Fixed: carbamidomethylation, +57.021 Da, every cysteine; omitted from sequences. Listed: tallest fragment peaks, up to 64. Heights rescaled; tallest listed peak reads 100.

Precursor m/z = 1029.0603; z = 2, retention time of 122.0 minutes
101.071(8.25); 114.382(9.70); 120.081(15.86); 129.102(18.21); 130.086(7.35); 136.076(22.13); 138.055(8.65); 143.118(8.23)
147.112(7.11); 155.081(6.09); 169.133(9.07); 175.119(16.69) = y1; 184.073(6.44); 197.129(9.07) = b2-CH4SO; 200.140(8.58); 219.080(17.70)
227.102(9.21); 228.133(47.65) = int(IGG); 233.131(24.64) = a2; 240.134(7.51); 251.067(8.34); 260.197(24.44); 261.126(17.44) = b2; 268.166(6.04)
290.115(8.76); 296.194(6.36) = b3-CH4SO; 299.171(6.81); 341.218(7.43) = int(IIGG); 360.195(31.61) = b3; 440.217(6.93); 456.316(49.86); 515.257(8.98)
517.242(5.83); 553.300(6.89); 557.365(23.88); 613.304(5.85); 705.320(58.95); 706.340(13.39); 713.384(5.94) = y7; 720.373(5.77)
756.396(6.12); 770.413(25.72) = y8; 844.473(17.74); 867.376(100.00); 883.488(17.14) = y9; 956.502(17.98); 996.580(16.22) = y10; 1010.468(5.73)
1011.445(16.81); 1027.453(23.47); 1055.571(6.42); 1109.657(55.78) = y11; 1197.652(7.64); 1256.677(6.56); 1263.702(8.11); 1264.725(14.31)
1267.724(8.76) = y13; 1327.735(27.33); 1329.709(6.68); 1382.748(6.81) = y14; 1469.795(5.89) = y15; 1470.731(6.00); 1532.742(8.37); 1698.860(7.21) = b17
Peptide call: M(+15.99)IVVESDGTIIIGGPEAIAR
Match probability: 90%
Could also be: none found
Modifications: oxidation on M1; Formula: C89H153N23O30S; Theoretical neutral mass: 2056.0874 Da; Error: +9.0 ppm; Intensity explained: 31%; Bond coverage: 12 of 19; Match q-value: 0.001; Source protein: Limiting CO2-inducible protein B/C beta carbonyic anhydrase domain-containing protein (D9Q98_008922, A0A9D4YT60); Stretches of unproven order: M1-I2, V4-E5, G8-T9, G14-A17, I18-A19

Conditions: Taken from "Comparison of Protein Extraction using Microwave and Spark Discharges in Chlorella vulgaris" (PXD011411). Sampled organism(s): Chlorella vulgaris. Sample conditions: material: whole cells; treatment: spark discharge; extract: pellet; time: directly processed. Proteins were proteolysed with trypsin. MS/MS on Q Exactive, fragmentation by HCD.